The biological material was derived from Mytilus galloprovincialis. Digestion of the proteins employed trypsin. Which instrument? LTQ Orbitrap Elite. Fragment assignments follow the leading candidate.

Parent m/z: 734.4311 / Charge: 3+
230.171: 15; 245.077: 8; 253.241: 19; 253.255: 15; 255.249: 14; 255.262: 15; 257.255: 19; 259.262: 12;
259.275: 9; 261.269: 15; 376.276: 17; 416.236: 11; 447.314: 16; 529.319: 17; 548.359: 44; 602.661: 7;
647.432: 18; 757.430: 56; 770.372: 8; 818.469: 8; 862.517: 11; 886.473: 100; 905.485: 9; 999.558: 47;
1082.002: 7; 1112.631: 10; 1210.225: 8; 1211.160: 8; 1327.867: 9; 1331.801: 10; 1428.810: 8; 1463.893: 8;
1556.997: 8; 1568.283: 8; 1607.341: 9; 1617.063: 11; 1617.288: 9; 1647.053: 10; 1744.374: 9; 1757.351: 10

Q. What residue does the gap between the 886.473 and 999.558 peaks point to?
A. Subtraction gives 113.085, which matches the residue mass of leucine or isoleucine (L/I) (113.084).

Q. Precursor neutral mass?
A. It comes to 2200.271 Da, via (m/z − 1.00728) × 3.

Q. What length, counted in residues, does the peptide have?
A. 16 residues.

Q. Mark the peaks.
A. 376.28 is y1 +K[TMT6plex]; 447.31 is y2 +A; 548.36 is y3 +T; 647.43 is y4 +V; 862.52 is y6 +SQ; 416.24 is b2 +[TMT6plex]-GE; 529.32 is b3 +I; 757.43 is b5 +LD; 886.47 is b6 +E; 999.56 is b7 +I; 245.08 is internal DE; 230.17 is tag ion

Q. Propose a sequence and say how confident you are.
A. [TMT6plex]-GEILDEIINLSQVTAK[TMT6plex], probability 99%

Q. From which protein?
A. Optic atrophy protein 1 (MGAL_10B015320, A0A8B6EBL0), residues 573 to 588; it is shared, with other genes numbering 1.

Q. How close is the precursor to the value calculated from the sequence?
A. The computed m/z is 734.4313; the error is therefore -0.3 ppm.